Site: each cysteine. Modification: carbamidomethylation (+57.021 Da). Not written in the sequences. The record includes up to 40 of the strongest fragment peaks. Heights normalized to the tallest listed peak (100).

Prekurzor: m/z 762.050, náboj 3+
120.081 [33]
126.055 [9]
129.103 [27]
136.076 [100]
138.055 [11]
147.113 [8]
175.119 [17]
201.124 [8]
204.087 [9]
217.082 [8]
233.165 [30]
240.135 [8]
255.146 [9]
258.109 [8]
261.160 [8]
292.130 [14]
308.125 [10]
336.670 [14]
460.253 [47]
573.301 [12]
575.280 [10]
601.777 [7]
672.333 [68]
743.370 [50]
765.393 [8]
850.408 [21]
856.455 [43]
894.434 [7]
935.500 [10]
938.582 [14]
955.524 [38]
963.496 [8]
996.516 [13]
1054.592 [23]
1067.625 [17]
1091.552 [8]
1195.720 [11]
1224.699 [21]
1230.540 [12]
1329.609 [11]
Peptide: SGYQ[Deamidated]QAASEHGLVVIAPDTSPR [weak]; else SGYQQ[Deamidated]AASEHGLVVIAPDTSPR [weak]
Protein: S-formylglutathione hydrolase (Esd, Q9R0P3); Precursor neutral mass: 2283.128 Da
Fragment matches under the best match:
120.081 [33] (unassigned)
126.055 [9] (unassigned)
129.103 [27] (unassigned)
136.076 [100] (immonium Y)
138.055 [11] (unassigned)
147.113 [8] (unassigned)
175.119 [17] (y1)
201.124 [8] (unassigned)
204.087 [9] (unassigned)
217.082 [8] (int. SE)
233.165 [30] (unassigned)
240.135 [8] (unassigned)
255.146 [9] (y2-NH3)
258.109 [8] (int. Q[Deamidated]Q)
261.160 [8] (unassigned)
292.130 [14] (unassigned)
308.125 [10] (b3)
336.670 [14] (y6++)
460.253 [47] (y4)
573.301 [12] (unassigned)
575.280 [10] (y5)
601.777 [7] (unassigned)
672.333 [68] (y6)
743.370 [50] (y7)
765.393 [8] (unassigned)
850.408 [21] (unassigned)
856.455 [43] (y8)
894.434 [7] (unassigned)
935.500 [10] (unassigned)
938.582 [14] (unassigned)
955.524 [38] (y9)
963.496 [8] (unassigned)
996.516 [13] (unassigned)
1054.592 [23] (y10)
1067.625 [17] (unassigned)
1091.552 [8] (unassigned)
1195.720 [11] (unassigned)
1224.699 [21] (y12)
1230.540 [12] (b12)
1329.609 [11] (b13)

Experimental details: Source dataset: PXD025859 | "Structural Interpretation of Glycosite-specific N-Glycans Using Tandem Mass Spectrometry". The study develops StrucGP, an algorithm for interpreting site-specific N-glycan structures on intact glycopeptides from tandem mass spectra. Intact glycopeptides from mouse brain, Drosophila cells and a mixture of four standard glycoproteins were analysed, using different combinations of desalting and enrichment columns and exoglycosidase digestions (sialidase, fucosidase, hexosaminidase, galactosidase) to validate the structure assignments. The sample: organism: Mus musculus; material: brain; treatment: sialidase. Digestion protease: trypsin. Setup: Orbitrap Fusion Lumos, HCD.